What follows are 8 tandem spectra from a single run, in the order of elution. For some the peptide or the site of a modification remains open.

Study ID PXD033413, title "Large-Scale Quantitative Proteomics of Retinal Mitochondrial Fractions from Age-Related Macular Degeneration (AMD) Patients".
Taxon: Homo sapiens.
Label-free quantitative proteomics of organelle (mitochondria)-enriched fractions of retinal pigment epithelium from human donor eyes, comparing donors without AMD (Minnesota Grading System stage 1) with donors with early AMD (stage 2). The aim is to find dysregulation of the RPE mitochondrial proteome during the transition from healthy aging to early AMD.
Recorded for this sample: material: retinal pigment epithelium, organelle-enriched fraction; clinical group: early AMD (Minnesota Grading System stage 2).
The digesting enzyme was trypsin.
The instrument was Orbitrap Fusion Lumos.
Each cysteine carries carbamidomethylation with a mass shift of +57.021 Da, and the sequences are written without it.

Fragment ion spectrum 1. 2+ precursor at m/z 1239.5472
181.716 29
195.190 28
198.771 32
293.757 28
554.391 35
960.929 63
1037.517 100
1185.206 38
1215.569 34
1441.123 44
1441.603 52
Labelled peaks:
- 1215.57: y11
- 960.93: y18++
Peptide: ETQAQPPDGDHSPGNHEQSYVGK
Assignment confidence: 60%
Alternatives: other (confidence 40%)

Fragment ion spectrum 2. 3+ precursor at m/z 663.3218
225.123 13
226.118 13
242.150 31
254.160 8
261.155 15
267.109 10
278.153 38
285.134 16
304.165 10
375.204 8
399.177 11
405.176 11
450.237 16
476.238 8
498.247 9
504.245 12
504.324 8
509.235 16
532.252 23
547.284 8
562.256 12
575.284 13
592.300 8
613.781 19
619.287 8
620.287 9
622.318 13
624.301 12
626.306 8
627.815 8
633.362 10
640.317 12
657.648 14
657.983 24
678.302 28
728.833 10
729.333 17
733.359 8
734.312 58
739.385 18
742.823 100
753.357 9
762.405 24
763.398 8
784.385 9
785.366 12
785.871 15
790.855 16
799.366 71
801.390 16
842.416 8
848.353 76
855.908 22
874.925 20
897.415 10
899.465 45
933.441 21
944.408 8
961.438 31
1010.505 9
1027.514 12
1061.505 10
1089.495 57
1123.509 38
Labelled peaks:
- 278.15: y2 +MK
- 504.32: y4 +LL
- 633.36: y5 +E
- 762.41: y6 +E
- 899.47: y7 +H
- 450.24: y7++
- 254.16: b2 +RP
- 532.25: b4 +YD
- 619.29: b5 +S
- 734.31: b6 +D
- 848.35: b7 +N
- 961.44: b8 +L
- 1089.50: b9 +Q
- 613.78: b10++ +H
- 678.30: b11++ +E
- 742.82: b12++ +E
- 799.37: b13++ +L
- 855.91: b14++ +L
- 1010.51: y8-NH3
- 944.41: b8-NH3
- 790.86: b13-NH3++
- 933.44: a8
- 1061.51: a9
- 657.65: p-NH3+++
- 267.11: internal HE
- 509.24: internal HEEL
- 657.98: p-NH3+++ M+1
Peptide: RPYDSDNLQHEELLMK
Assignment confidence: 99%
Matched intensity: 62%
Backbone bonds with an ion: 12 of 15
Looks chimeric with: LQFHNVKPECLEAYNK (3+, m/z 664.00): b2 242.15, y2 261.16, y5 624.30, b5 640.32, b6 739.39, y7 897.42, y9 1123.51

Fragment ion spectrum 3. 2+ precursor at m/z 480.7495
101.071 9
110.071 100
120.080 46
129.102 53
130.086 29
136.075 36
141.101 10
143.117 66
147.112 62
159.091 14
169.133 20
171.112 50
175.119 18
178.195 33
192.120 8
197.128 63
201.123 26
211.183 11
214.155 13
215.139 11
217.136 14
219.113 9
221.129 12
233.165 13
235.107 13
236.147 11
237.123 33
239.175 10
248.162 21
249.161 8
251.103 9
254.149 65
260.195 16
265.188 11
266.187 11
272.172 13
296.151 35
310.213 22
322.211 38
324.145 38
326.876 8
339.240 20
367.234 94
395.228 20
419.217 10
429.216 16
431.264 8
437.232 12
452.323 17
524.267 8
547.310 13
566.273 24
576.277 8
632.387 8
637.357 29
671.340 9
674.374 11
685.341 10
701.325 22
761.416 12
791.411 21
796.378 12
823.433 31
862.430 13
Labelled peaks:
- 147.11: y1 +K
- 248.16: y2 +T
- 395.23: y3 +F
- 524.27: y4 +E
- 637.36: y5 +L
- 823.43: y6 +W
- 324.15: b2 +HW
- 437.23: b3 +L
- 566.27: b4 +E
- 129.10: y1-H2O
- 130.09: y1-NH3
- 419.22: b3-H2O
- 796.38: b6-H2O
- 296.15: a2
- 429.22: internal WLE
- 576.28: internal WLEF
- 110.07: H immonium
- 120.08: F immonium
- 159.09: W immonium
Peptide: HWLEFTK
Assignment confidence: 99%
Matched intensity: 38%
Backbone bonds with an ion: 6 of 6

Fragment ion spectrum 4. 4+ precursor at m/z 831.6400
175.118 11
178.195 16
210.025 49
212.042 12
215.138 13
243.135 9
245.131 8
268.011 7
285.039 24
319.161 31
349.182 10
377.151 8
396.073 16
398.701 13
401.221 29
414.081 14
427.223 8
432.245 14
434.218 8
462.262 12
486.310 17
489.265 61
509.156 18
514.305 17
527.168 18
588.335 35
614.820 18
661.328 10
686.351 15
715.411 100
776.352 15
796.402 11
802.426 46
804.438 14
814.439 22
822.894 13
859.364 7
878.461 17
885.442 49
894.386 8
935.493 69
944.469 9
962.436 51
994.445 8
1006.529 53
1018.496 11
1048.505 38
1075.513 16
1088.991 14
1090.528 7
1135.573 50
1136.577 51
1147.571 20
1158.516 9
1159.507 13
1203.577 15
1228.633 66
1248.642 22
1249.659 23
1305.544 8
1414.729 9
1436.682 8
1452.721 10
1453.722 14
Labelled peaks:
- 802.43: y6
- 1018.50: y8 +TD
- 1228.63: y10 +PI
- 614.82: y10++
- 1414.73: y12 +SV
- 1088.99: y18++
- 885.44: b8
- 1048.51: b9 +Y
- 1147.57: b10 +V
- 398.70: b7-H2O++
- 434.22: b8-H2O++
Peptide: RLEDQATAYVCENQACSVPITDPCELRK
Assignment confidence: 90%
Matched intensity: 21%
Backbone bonds with an ion: 7 of 27
Looks chimeric with: LVTM(ox)QIWDTAGQER (2+, m/z 832.41): y1 175.12, y6 661.33, y7 776.35, y8 962.44, y9 1075.51, y10 1203.58

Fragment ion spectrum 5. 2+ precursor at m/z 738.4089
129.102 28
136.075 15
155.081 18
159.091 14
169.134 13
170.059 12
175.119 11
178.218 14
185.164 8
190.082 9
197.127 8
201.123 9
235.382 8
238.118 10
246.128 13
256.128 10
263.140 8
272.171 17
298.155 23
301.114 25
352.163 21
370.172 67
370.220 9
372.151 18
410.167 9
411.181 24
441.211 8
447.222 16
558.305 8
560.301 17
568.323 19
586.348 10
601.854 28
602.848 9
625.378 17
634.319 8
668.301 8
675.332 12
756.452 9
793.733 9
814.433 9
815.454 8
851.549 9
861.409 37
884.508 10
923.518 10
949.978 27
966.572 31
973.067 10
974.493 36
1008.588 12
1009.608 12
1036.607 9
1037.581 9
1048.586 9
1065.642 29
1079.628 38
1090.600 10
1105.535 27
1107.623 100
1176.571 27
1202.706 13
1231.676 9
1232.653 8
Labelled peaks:
- 175.12: y1 +R
- 625.38: y5
- 851.55: y7 +LL
- 966.57: y8 +D
- 1065.64: y9 +V
- 1202.71: y10 +H
- 601.85: y10++
- 411.18: b3 +CLH
- 246.13: a2
Peptide: CLHVDLLHSILR
Assignment confidence: 99%
Matched intensity: 16%
Backbone bonds with an ion: 6 of 11
Looks chimeric with: DGQAMLWDLNEGK (2+, m/z 738.84): b3 301.11, b4 372.15, y4 447.22, y5 560.30, y6 675.33, y7 861.41, y8 974.49, y9 1105.54, y10 1176.57

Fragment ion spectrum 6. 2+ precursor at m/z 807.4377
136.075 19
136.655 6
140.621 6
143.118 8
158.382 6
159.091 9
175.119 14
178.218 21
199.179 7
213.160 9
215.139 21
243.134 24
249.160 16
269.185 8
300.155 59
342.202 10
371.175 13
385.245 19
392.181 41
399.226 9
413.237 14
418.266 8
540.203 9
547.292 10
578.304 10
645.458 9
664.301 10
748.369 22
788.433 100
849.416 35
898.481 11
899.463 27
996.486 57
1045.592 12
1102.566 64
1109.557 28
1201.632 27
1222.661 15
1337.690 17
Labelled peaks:
- 418.27: y4
- 578.30: y5 +C
- 788.43: y7 +PL
- 1102.57: y9 +WQ
- 1201.63: y10 +V
- 243.13: b2 +LE
- 300.16: b3 +G
- 413.24: b4 +L
- 898.48: y8-H2O
- 899.46: y8-NH3
- 215.14: a2
- 385.25: a4
- 213.16: internal LV
- 371.18: internal PLC
- 399.23: internal EGLV
- 159.09: W immonium
Peptide: LEGLVWQPLCSLAK
Assignment confidence: 99%
Matched intensity: 52%
Backbone bonds with an ion: 7 of 13
Looks chimeric with: LYDLLFTNSPFQR (2+, m/z 807.42): y1 175.12, b3 392.18, y6 748.37, y7 849.42, y8 996.49, y10 1222.66, y11 1337.69

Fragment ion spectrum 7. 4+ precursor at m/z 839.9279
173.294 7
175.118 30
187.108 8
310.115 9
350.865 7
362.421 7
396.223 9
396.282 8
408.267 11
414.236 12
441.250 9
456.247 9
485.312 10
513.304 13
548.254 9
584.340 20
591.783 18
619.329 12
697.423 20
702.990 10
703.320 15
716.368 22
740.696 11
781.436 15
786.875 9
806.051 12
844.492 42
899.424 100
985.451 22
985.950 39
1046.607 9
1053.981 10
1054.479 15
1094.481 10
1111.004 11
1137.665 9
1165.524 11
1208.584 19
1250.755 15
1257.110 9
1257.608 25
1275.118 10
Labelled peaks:
- 175.12: y1 +R
- 591.78: y9++
- 899.42: y14++
- 985.45: y16++ +GD
- 1053.98: y17++ +H
- 702.99: y17+++
- 1208.58: y20++ +PVL
- 806.05: y20+++
- 1257.11: y21++ +P
- 414.24: b4
- 513.30: b5 +V
- 584.34: b6 +A
- 697.42: b7 +I
- 844.49: b8 +F
- 1137.67: b11 +PPV
- 1250.76: b12 +L
- 1094.48: y8-NH3
- 1165.52: y9-NH3
- 396.22: b4-H2O
- 485.31: a5
- 310.12: internal HGD
- 441.25: internal FPPV
- 703.32: y17+++ M+1
- 985.95: y16++ M+1
- 1054.48: y17++ M+1
- 1257.61: y21++ M+1
Peptide: KGDLVAIFPPVLHGDPEIFEAPEEFRYDR
Assignment confidence: 90%
Matched intensity: 76%
Backbone bonds with an ion: 12 of 28

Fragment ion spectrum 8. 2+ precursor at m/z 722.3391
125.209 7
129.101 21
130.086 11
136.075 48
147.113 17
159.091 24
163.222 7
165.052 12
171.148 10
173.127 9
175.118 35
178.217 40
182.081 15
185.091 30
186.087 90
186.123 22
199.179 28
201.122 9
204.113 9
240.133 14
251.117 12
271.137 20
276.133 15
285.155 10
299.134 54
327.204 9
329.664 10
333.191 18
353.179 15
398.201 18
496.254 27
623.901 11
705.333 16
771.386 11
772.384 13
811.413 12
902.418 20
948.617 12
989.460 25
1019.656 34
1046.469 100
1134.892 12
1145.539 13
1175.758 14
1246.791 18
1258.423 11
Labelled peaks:
- 147.11: y1 +K
- 333.19: y2 +W
- 496.25: y3 +Y
- 771.39: y5 +FQ
- 902.42: y6 +M
- 989.46: y7 +S
- 1046.47: y8 +G
- 1145.54: y9 +V
- 185.09: b2 +(ac)-AA
- 299.13: b3 +N
- 398.20: b4 +V
- 129.10: y1-H2O
- 130.09: y1-NH3
- 271.14: a3
- 186.09: internal AN
- 276.13: internal FQ
- 285.16: internal ANV
- 136.08: Y immonium
- 159.09: W immonium
Peptide: (ac)-AANVGSMFQYWK
Assignment confidence: 99%
Matched intensity: 58%
Backbone bonds with an ion: 9 of 11